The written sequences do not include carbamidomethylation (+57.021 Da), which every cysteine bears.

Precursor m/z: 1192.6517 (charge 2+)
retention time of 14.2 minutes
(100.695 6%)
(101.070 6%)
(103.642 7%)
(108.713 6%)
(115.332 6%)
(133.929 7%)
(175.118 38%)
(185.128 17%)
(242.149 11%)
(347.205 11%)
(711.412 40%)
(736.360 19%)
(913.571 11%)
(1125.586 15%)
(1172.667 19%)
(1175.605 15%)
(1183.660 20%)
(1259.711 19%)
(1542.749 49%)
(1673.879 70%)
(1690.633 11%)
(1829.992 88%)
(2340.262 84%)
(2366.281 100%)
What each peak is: 101.070 -> imm. Q, 175.118 -> y1, 185.128 -> b2, 242.149 -> internal-LQ, 347.205 -> y3, 711.412 -> b6, 736.360 -> b13(2+), 913.571 -> y9, 1125.586 -> b10, 1172.667 -> y11, 1259.711 -> y12, 1542.749 -> b14, 1673.879 -> y16, 1829.992 -> y17
Peptide matches:
1. ALLQERPSTESMQAVILGLTAR | 90%
Modifications: none
Theoretical neutral mass: 2383.2893 Da
Mass error: -0.2 ppm
Intensity explained: 61%
Backbone bonds with an ion: 9 of 21
Precursor neutral mass: 2383.289 Da

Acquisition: Recorded for this sample: material: cells. The digest was prepared with trypsin. The experiment used Orbitrap Fusion Lumos as its mass spectrometer.